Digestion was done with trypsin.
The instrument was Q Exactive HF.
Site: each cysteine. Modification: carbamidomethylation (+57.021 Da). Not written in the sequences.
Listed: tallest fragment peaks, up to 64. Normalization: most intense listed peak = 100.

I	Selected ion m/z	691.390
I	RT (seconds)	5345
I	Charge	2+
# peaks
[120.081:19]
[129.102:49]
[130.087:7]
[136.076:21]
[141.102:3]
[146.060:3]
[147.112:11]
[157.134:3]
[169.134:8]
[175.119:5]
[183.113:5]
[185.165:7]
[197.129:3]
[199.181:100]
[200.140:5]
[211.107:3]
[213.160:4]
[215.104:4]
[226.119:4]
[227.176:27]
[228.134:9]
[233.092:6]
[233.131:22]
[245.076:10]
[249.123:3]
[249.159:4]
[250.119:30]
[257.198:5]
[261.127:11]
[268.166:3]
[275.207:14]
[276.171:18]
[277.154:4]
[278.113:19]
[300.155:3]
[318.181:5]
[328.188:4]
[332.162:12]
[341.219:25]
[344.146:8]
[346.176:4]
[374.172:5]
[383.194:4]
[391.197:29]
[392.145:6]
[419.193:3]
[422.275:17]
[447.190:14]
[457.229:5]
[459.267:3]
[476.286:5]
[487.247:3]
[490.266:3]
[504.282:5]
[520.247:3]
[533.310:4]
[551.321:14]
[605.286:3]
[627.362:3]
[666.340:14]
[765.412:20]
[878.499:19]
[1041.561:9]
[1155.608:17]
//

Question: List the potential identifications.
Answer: {"LINYLVDEFKK": "99%"}

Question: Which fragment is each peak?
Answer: 199.181: a2; 129.102: y1-H2O; 250.119: int(NY-CO); 391.197: int(INY); 227.176: b2; 341.219: b3; 136.076: imm Y; 765.412: y6; 278.113: int(NY); 878.499: y7; 120.081: imm F; 276.171: int(FK); 1155.608: y9; 422.275: y3; 666.340: y5; 275.207: y2; 551.321: y4; 147.112: y1; 245.076: int(DE); 1041.561: y8; 228.134: int(IN); 344.146: int(VDE); 130.087: y1-NH3; 185.165: int(LV-CO); 392.145: int(DEF); 476.286: a4; 504.282: b4; 257.198: y2-H2O; 457.229: int(LVDE); 200.140: int(IN-CO); 215.104: int(VD); 533.310: y4-H2O; 328.188: int(LVD); 277.154: int(YL); 213.160: int(LV); 249.159: int(YL-CO); 487.247: b4-NH3; 490.266: int(NYLV)

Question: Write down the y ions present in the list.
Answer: y1, y2, y3, y4, y5, y6, y7, y8 and y9.

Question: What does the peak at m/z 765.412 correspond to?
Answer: m/z 765.412 is labelled y6, which refers to the last 6 residues (VDEFKK), charge 1+.

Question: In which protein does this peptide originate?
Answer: Chaperone protein DnaK (dnaK, B4F2V5, Proteus mirabilis), residues 236 to 246.

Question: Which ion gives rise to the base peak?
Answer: The identity of the m/z 199.181 peak is a2: the first 2 residues (LI), charge 1+, minus CO.